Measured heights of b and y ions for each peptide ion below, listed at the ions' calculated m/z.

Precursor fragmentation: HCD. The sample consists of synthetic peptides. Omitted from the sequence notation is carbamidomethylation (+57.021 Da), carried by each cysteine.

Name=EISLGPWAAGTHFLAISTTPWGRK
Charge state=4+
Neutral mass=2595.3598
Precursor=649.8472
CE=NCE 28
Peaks
MZ=147.113|INT=16 y1
MZ=215.127|INT=5 y5^3
MZ=243.134|INT=26 b2
MZ=322.187|INT=7 y5^2
MZ=330.166|INT=8 b3
MZ=423.235|INT=7 y7^2
MZ=466.751|INT=6 y8^2
MZ=546.315|INT=5 y4
MZ=581.649|INT=12 y16^3
MZ=605.328|INT=15 y17^3
MZ=643.367|INT=38 y5
MZ=667.355|INT=14 y18^3
MZ=699.706|INT=68 y19^3
MZ=718.713|INT=100 y20^3
MZ=744.415|INT=10 y6
MZ=756.408|INT=10 y21^3
MZ=757.417|INT=9 y13^2
MZ=785.418|INT=28 y22^3
MZ=836.452|INT=39 y15^2
MZ=845.463|INT=19 y7
MZ=854.441|INT=5 b8
MZ=871.970|INT=36 y16^2
MZ=876.459|INT=7 b17^2
MZ=907.489|INT=45 y17^2
MZ=932.495|INT=13 y8
MZ=1000.529|INT=17 y18^2
MZ=1077.566|INT=7 y20^2
MZ=1116.616|INT=5 y10
$$$$

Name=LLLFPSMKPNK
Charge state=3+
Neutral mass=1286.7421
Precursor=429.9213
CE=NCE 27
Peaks
MZ=147.113|INT=5 y1
MZ=227.175|INT=27 b2
MZ=261.156|INT=12 y2
MZ=340.259|INT=1 b3
MZ=352.692|INT=2 y6^2
MZ=358.208|INT=8 y3
MZ=401.218|INT=100 y7^2
MZ=474.752|INT=30 y8^2
MZ=486.303|INT=2 y4
MZ=514.304|INT=1 b9^2
MZ=531.294|INT=7 y9^2
MZ=584.381|INT=1 b5
MZ=587.836|INT=6 y10^2
MZ=617.344|INT=3 y5
MZ=704.376|INT=11 y6
MZ=801.429|INT=57 y7
MZ=948.497|INT=5 y8
$$$$

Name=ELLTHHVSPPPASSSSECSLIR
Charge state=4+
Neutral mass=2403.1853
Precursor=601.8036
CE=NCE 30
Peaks
MZ=175.119|INT=23 y1
MZ=243.134|INT=9 b2
MZ=288.203|INT=21 y2
MZ=324.679|INT=14 y5^2
MZ=371.201|INT=4 b10^3
MZ=389.200|INT=8 y6^2
MZ=401.287|INT=12 y3
MZ=432.716|INT=7 y7^2
MZ=459.246|INT=8 b8^2
MZ=476.232|INT=5 y8^2
MZ=488.319|INT=46 y4
MZ=507.772|INT=35 b9^2
MZ=556.298|INT=41 b10^2
MZ=604.825|INT=9 b11^2
MZ=640.343|INT=46 b12^2
MZ=648.350|INT=100 y5
MZ=683.859|INT=16 b13^2
MZ=727.375|INT=9 b14^2
MZ=731.383|INT=6 b6
MZ=777.392|INT=43 y6
MZ=830.452|INT=7 b7
MZ=864.424|INT=50 y7
MZ=917.484|INT=33 b8
MZ=951.456|INT=21 y8
MZ=1038.488|INT=7 y9
$$$$

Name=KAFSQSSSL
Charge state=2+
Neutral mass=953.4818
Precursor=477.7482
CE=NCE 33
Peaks
MZ=132.102|INT=100 y1
MZ=200.139|INT=7 b2
MZ=219.134|INT=100 y2
MZ=281.653|INT=8 b5^2
MZ=306.166|INT=4 y3
MZ=325.169|INT=2 b6^2
MZ=347.208|INT=21 b3
MZ=393.198|INT=2 y4
MZ=412.201|INT=10 b8^2
MZ=434.240|INT=16 b4
MZ=521.257|INT=8 y5
MZ=562.298|INT=27 b5
MZ=608.289|INT=6 y6
MZ=649.330|INT=28 b6
MZ=736.362|INT=28 b7
MZ=823.394|INT=34 b8
$$$$